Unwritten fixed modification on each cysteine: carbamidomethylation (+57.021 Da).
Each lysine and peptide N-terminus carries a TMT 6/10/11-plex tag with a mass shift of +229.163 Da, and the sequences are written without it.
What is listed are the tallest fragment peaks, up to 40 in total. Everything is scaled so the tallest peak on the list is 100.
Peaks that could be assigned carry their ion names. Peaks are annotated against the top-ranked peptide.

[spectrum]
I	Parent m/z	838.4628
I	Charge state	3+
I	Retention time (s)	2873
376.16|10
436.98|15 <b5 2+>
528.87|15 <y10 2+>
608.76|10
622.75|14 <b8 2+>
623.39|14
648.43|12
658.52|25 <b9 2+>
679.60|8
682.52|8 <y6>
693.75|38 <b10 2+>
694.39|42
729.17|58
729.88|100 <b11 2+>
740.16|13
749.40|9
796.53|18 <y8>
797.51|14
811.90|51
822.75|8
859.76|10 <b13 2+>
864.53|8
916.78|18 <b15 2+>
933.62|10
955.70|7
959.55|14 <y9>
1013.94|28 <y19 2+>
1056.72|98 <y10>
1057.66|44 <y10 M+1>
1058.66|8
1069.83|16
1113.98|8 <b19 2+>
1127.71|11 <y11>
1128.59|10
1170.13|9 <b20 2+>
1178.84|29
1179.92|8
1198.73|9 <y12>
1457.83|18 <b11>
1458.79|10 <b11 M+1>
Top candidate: EELRDCLVAAAPYGGPIALLR
Conf.: 99%
Mass error: -0.4 ppm
Share of listed intensity explained: 60%
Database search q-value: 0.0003
Protein: Vacuolar protein sorting-associated protein 16 homolog (VPS16, Q9H269)
Taxon: Homo sapiens

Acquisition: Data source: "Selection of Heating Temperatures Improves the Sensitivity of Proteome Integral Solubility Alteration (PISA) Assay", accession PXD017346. organism=Homo sapiens. For digestion, trypsin was used. Instrument = Orbitrap Fusion; fragmentation = CID. Fragment tolerance: 0.5 m/z.